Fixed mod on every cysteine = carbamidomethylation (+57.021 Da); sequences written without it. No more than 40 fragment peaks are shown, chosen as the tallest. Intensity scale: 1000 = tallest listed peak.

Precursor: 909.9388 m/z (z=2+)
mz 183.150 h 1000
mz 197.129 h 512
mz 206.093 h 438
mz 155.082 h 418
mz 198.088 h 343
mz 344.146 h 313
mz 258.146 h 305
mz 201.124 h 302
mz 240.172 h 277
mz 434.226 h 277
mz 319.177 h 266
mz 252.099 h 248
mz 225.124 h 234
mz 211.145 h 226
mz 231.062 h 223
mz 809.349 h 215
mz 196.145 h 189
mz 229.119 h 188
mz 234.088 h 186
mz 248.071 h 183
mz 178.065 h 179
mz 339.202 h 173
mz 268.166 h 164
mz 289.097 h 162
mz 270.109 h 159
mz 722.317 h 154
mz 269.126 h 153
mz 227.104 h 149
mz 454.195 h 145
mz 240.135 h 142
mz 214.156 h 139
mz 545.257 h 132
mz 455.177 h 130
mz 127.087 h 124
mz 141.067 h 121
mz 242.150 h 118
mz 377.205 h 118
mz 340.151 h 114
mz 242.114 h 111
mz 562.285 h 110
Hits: {"GTGPIQLDDLSCQGTEK": "90%"}
Theoretical neutral mass: 1817.8465 Da
Error: +9.1 ppm
Intensity explained: 19%
Bond coverage: 5 of 16
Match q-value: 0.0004
Protein match: Deleted in malignant brain tumors 1 protein (MGAL_10B029327, A0A8B6CR30)
Position in protein: 399-415
Peaks accounted for:
ion	m/z
y3 +TEK	377.205
y4 +G	434.226
y5 +Q	562.285
y6 +C	722.317
y7 +S	809.349
y2-H2O	258.146
y5-NH3	545.257
b2-H2O	141.067
b3-H2O	198.088

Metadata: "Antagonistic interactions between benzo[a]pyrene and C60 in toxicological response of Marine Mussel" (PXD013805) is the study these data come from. Taxonomy: Mytilus galloprovincialis. Marine mussels were exposed for 3 days to benzo[a]pyrene, fullerene (nC60) or mixtures of benzo[a]pyrene with 1 mg/L nC60, against a DMSO vehicle control, to study the interaction of the two contaminants. Label-free shotgun proteomics of digestive gland tissue (3 pooled mussels per replicate) was used alongside DNA damage biomarkers and chemical uptake measurements. Recorded for this sample: material: digestive gland. The proteins underwent trypsin digestion. MS/MS acquired on LTQ Orbitrap Velos.